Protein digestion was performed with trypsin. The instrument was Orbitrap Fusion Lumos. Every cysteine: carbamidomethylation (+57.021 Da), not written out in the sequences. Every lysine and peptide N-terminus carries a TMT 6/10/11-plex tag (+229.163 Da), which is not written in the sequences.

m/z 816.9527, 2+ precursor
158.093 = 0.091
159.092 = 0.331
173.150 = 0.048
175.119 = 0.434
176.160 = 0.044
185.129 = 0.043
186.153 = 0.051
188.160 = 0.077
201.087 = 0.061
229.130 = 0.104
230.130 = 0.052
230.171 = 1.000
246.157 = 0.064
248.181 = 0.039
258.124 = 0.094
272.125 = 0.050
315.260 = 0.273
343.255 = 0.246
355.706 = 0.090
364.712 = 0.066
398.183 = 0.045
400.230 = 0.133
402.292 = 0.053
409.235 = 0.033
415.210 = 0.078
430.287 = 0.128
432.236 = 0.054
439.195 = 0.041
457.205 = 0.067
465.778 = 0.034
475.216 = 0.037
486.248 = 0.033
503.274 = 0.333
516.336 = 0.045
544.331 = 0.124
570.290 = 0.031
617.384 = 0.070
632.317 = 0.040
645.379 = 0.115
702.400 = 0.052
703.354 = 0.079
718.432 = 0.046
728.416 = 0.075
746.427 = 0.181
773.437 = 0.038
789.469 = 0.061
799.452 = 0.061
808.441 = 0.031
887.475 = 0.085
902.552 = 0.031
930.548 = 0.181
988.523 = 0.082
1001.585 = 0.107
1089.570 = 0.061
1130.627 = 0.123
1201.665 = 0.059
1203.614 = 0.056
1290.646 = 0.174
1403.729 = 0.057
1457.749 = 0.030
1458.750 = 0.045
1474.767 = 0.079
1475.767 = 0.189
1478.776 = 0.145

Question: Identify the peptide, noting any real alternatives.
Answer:
* LSNTTAIAEAWAR (99%)

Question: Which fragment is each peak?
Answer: 158.093: y1-NH3+, 159.092: Imm-W, 175.119: y1+, 185.129: int AI, 201.087: int AE, 229.130: y2-NH3+, 230.130: int AW-CO, 230.171: intact tag, 246.157: y2+, 258.124: int AW, 272.125: int AEA, 315.260: a1+, 343.255: b1+, 402.292: a2+, 415.210: y3-NH3+, 430.287: b2+, 432.236: y3+, 486.248: y4-NH3+, 503.274: y4+, 516.336: a3+, 544.331: b3+, 617.384: a4+, 632.317: y5+, 645.379: b4+, 703.354: y6+, 718.432: a5+, 728.416: b5-H2O+, 746.427: b5+, 799.452: b6-H2O+, 808.441: precursor-NH3++, 887.475: y8+, 902.552: a7+, 930.548: b7+, 988.523: y9+, 1001.585: b8+, 1089.570: y10+, 1130.627: b9+, 1201.665: b10+, 1203.614: y11+, 1290.646: y12+

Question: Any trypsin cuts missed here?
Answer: None were missed.

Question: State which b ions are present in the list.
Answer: b1, b2, b3, b4, b5, b7, b8, b9 and b10.

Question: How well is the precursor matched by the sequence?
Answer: Theoretical m/z 816.9490; mass error +4.6 ppm.

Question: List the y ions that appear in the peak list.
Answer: y1, y2, y3, y4, y5, y6, y8, y9, y10, y11 and y12.